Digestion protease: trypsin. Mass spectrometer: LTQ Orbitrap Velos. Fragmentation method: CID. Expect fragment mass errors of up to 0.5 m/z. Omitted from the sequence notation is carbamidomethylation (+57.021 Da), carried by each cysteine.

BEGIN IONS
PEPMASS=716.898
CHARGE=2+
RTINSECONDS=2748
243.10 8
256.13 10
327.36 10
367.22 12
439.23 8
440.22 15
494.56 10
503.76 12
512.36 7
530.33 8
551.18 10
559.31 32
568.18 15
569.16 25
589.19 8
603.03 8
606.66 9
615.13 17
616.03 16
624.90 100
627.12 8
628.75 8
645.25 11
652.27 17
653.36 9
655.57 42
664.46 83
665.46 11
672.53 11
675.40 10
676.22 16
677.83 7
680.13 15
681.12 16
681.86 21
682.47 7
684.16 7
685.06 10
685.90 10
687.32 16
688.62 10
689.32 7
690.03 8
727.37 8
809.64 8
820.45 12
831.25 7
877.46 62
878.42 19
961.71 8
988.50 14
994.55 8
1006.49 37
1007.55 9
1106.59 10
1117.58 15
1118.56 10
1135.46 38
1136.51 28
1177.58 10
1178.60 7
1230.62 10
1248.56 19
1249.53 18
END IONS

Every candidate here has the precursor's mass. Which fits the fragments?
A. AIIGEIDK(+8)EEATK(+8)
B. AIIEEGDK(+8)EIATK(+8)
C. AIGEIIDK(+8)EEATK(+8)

Option B.

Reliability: 99%
Interpreted peaks: y2 at 256.13 | y8^2 at 439.23 | y4 at 440.22 | y9^2 at 503.76 | y10-H2O^2 at 559.31 | y10^2 at 568.18 | y5 at 569.16 | b11^2 at 589.19 | y11^2 at 624.90 | y6-H2O at 687.32 | y7 at 820.45 | y8 at 877.46 | y8+i at 878.42 | y9-H2O at 988.50 | y9 at 1006.49 | y9+i at 1007.55 | b10 at 1106.59 | y10 at 1135.46 | y10+i at 1136.51 | b11 at 1177.58 | b11+i at 1178.60 | y11-H2O at 1230.62 | y11 at 1248.56 | y11+i at 1249.53